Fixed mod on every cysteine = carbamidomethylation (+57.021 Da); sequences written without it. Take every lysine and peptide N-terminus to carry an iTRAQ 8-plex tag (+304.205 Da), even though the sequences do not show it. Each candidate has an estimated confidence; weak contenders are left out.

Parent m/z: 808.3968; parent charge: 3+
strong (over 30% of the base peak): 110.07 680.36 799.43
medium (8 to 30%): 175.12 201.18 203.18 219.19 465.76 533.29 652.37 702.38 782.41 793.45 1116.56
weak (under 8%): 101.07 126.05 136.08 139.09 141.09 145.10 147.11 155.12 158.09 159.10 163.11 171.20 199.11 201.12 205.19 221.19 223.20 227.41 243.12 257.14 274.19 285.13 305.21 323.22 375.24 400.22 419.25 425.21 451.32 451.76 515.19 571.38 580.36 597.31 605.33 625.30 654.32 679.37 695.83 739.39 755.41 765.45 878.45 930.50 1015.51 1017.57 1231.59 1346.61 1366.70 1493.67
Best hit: NGGFIHFDDTSEPPTETVR
Match confidence: 99%
Molecular formula: C99[13C]7H159N28[15N]O36 | Theoretical neutral mass: 2422.1708 Da | Measured neutral mass: 2422.169 Da
Assignments: imm H = 110.07 | y7+ = 799.43 | b4+ = 680.36 | b5+ = 793.45 | b3+ = 533.29 | a4+ = 652.37 | y1+ = 175.12 | b6++ = 465.76 | y6+ = 702.38 | y7-NH3+ = 782.41 | y10+ = 1116.56 | internal HF = 285.13 | y13+ = 1493.67 | y9+ = 1015.51 | b1+ = 419.25 | b9++ = 654.32 | y12+ = 1346.61 | y11+ = 1231.59 | internal EPPT = 425.21 | internal HFDD = 515.19 | b6+ = 930.50 | internal HF-CO = 257.14 | y3+ = 375.24 | y5+ = 605.33 | y1-NH3+ = 158.09 | y7++ = 400.22 | internal PT = 199.11 | b10-H2O++ = 695.83 | y2+ = 274.19 | internal TV = 201.12

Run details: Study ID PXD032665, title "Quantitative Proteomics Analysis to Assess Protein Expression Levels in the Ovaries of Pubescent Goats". The biological material was derived from Capra hircus. Recorded for this sample: strain: Anhui white goat; material: ovary; itraq mix: prepubertal and pubertal ovaries. Proteins were subjected to digestion with trypsin. The mass spectrometer was Q Exactive HF.